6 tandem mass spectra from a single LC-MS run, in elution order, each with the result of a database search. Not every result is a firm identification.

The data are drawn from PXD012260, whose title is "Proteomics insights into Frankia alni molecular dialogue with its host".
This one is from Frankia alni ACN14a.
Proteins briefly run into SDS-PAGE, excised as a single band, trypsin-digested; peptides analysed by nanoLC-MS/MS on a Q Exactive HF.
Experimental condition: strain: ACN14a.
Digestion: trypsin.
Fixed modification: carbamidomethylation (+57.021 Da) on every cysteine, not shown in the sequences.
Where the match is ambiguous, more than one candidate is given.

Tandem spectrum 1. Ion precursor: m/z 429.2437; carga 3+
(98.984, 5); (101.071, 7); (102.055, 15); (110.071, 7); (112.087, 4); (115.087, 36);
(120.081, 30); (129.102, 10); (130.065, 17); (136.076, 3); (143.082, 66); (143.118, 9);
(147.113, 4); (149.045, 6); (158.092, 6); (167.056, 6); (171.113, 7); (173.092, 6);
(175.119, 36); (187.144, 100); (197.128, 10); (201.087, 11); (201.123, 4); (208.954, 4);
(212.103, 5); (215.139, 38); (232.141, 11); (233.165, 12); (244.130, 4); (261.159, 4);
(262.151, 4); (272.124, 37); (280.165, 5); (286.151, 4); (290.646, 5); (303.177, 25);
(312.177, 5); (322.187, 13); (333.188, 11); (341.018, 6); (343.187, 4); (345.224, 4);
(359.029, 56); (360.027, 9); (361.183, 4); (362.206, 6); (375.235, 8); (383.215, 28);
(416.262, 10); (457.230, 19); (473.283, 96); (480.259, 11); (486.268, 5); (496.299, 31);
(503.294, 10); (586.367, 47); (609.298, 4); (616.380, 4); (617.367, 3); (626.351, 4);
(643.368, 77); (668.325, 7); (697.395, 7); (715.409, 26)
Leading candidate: RWNPNIQTVR via the M+2 peak 75% / something else 25%
Neutral mass: 1284.709 Da (M+2 peak)
What each peak is: 175.119 -> y1 +R; 375.235 -> y3 +TV; 503.294 -> y4 +Q; 616.380 -> y5 +I; 343.187 -> b2 +RW; 457.230 -> b3 +N; 668.325 -> b5 +PN; 158.092 -> y1-17; 486.268 -> y4-17; 101.071 -> Imm-Q; 112.087 -> Imm-R-17

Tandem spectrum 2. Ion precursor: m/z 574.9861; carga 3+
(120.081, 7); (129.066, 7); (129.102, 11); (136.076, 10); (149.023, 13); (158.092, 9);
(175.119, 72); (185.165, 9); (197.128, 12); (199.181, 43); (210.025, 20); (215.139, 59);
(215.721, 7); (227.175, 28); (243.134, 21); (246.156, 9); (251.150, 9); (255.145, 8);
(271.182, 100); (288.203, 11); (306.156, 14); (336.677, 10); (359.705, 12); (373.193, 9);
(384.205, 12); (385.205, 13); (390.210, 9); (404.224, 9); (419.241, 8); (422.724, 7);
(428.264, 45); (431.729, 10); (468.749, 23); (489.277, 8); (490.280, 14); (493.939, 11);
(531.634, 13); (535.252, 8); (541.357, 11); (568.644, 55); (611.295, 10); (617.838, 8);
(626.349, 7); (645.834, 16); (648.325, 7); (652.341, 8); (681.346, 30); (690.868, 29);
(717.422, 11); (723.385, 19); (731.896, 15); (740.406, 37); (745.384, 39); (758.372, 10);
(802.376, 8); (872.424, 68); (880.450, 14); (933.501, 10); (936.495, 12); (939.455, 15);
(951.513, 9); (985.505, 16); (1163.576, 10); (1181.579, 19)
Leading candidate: ELVEEVRNPDLPRR via the M+1 peak 75% / something else 25%
Neutral mass: 1721.936 Da (M+1 peak)
What each peak is: 175.119 -> y1 +R; 541.357 -> y4 +LPR; 271.182 -> y4^2; 626.349 -> y10^2; 690.868 -> y11^2 +E; 740.406 -> y12^2 +V; 493.939 -> y12^3; 531.634 -> y13^3 +L; 243.134 -> b2 +EL; 1181.579 -> b10; 158.092 -> y1-17; 617.838 -> y10-17^2; 731.896 -> y12-17^2; 681.346 -> b6-18; 1163.576 -> b10-18; 215.139 -> a2; 568.644 -> precursor-18^3

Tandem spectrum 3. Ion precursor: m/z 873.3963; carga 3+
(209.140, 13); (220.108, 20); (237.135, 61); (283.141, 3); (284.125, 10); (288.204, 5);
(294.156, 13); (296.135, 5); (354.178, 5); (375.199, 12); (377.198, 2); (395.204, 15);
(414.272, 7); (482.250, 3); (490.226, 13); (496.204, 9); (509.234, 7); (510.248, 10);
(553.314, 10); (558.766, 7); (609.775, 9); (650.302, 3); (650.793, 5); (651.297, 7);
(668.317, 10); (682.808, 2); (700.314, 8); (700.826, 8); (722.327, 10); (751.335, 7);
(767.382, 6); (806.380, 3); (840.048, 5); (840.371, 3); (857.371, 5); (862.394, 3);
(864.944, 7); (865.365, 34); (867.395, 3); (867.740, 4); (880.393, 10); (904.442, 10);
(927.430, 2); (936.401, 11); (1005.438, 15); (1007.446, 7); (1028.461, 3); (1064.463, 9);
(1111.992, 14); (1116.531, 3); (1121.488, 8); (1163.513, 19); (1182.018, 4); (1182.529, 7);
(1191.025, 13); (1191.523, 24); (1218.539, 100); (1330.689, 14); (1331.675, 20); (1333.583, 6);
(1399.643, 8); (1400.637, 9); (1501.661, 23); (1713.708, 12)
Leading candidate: VHGTPAGFHPDPADPGGAAPYDDAER via the M+1 peak 99%
Chemical formula: C114H161N33O39
Taxon: Frankia alni
Neutral mass: 2617.167 Da (M+1 peak)
Order not fixed by the main ion series: V1-H2, P5-F8, P10-D11, P12-A13, P20-D22, A24-R26
What each peak is: 375.199 -> y3 +AER; 490.226 -> y4 +D; 865.365 -> y7 +PYD; 936.401 -> y8 +A; 1007.446 -> y9 +A; 1064.463 -> y10 +G; 1121.488 -> y11 +G; 1218.539 -> y12 +P; 609.775 -> y12^2; 1333.583 -> y13 +D; 1501.661 -> y15 +PA; 751.335 -> y15^2; 857.371 -> y17^2 +PD; 1111.992 -> y22^2; 1191.025 -> y24^2 +GT; 237.135 -> b2 +VH; 294.156 -> b3 +G; 395.204 -> b4 +T; 767.382 -> b8; 904.442 -> b9 +H; 1116.531 -> b11 +PD; 558.766 -> b11^2; 1399.643 -> b14 +PAD; 700.314 -> b14^2; 1182.018 -> y24-18^2; 377.198 -> b4-18; 209.140 -> a2; 867.395 -> precursor-17^3; 283.141 -> internal-PGGA; 284.125 -> internal-DPA; 296.135 -> internal-HGT; 354.178 -> internal-PGGAA; 496.204 -> internal-PDPAD; 510.248 -> internal-PAGFH; 1182.529 -> y24-18^2+i; 1191.523 -> y24^2+i; 1400.637 -> b14+i

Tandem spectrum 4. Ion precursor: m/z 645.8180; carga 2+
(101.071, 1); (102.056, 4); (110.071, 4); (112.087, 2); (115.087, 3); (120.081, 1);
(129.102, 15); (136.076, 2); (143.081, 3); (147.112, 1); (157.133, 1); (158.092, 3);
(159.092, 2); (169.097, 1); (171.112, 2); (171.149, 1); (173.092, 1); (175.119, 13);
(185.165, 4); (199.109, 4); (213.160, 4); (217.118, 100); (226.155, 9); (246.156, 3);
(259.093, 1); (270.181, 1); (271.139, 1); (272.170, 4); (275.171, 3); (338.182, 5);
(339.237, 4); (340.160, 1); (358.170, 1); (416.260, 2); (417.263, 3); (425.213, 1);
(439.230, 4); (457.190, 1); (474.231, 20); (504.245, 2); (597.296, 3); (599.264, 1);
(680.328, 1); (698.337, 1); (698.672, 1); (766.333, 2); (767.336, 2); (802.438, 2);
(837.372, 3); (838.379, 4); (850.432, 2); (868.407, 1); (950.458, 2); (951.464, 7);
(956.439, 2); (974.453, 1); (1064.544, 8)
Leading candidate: AAAGSVGTTEEVPT via the M+1 peak 85% / something else 15%
Chemical formula: C53H88N14O23
Taxon: Frankia alni
Neutral mass: 1289.621 Da (M+1 peak)
Order not fixed by the main ion series: A3-G4, V6-E11, P13-T14
What each peak is: 217.118 -> y2 +PT; 143.081 -> b2 +AA; 271.139 -> b4 +AG; 358.170 -> b5 +S; 974.453 -> b11; 102.056 -> y1-18; 199.109 -> y2-18; 340.160 -> b5-18; 439.230 -> b6-18; 597.296 -> b8-18; 698.337 -> b9-18; 956.439 -> b11-18; 115.087 -> a2; 259.093 -> internal-EE

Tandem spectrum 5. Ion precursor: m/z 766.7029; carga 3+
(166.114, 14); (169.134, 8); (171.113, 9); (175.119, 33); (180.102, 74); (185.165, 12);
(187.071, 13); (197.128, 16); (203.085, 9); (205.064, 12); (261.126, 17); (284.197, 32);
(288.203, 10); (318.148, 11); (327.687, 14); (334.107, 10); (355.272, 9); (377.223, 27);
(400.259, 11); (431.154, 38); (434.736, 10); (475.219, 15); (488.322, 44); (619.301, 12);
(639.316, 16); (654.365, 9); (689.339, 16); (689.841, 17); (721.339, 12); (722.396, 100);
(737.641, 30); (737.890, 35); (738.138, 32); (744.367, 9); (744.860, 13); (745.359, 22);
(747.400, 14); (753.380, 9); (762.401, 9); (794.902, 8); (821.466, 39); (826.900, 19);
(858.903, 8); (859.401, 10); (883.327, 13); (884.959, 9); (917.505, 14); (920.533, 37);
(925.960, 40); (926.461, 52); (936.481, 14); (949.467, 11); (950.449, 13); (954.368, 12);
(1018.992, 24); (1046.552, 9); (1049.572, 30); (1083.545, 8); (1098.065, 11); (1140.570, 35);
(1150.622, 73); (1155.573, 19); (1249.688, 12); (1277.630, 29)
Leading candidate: IM(ox)GEPTFEVHGFTGGYTGPGVK via the M+1 peak 90%
Chemical formula: C104H153N25O32S
Taxon: Frankia alni
Neutral mass: 2297.087 Da (M+1 peak)
Order not fixed by the main ion series: I1-M2, P5-T6, E8-V9, T13-G18, P19-K22
What each peak is: 400.259 -> y4; 936.481 -> y10; 1083.545 -> y11 +F; 1140.570 -> y12 +G; 1277.630 -> y13 +H; 639.316 -> y13^2; 753.380 -> y15^2 +EV; 826.900 -> y16^2 +F; 925.960 -> y18^2 +PT; 1018.992 -> y20^2 +GE; 261.126 -> b2 +IM(ox); 318.148 -> b3 +G; 744.367 -> y15-18^2; 744.860 -> y15-17^2; 197.128 -> b2-64; 745.359 -> y15-17^2+i; 926.461 -> y18^2+i

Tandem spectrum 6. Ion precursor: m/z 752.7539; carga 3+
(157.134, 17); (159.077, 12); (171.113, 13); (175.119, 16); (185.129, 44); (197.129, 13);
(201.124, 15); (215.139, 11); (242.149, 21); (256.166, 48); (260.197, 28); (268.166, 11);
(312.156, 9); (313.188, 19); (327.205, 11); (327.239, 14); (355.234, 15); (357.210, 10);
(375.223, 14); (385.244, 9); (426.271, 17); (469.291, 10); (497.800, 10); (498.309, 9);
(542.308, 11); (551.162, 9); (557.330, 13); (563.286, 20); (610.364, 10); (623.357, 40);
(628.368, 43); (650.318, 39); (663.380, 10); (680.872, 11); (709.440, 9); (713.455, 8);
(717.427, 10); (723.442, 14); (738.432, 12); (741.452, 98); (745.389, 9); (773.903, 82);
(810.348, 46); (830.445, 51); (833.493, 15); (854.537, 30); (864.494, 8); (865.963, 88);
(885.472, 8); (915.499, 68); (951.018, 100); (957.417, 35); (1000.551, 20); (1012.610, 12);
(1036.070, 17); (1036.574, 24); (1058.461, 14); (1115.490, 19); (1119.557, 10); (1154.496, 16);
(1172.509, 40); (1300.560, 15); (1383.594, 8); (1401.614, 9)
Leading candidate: LAAVAVALGEDAQGRPSFLLTR via the M+1 peak 99%
Chemical formula: C100H167N29O30
Taxon: Frankia alni
Neutral mass: 2255.240 Da (M+1 peak)
Order not fixed by the main ion series: L1-A2, A12-R15, P16-T21
What each peak is: 175.119 -> y1 +R; 833.493 -> y7; 623.357 -> y11^2; 680.872 -> y12^2 +D; 745.389 -> y13^2 +E; 773.903 -> y14^2 +G; 830.445 -> y15^2 +L; 865.963 -> y16^2 +A; 915.499 -> y17^2 +V; 951.018 -> y18^2 +A; 1000.551 -> y19^2 +V; 1036.070 -> y20^2 +A; 185.129 -> b2 +LA; 256.166 -> b3 +A; 355.234 -> b4 +V; 426.271 -> b5 +A; 157.134 -> a2; 327.239 -> a4; 171.113 -> internal-AV; 197.129 -> internal-LT-18; 215.139 -> internal-LT; 242.149 -> internal-AAV; 313.188 -> internal-AAVA; 1036.574 -> y20^2+i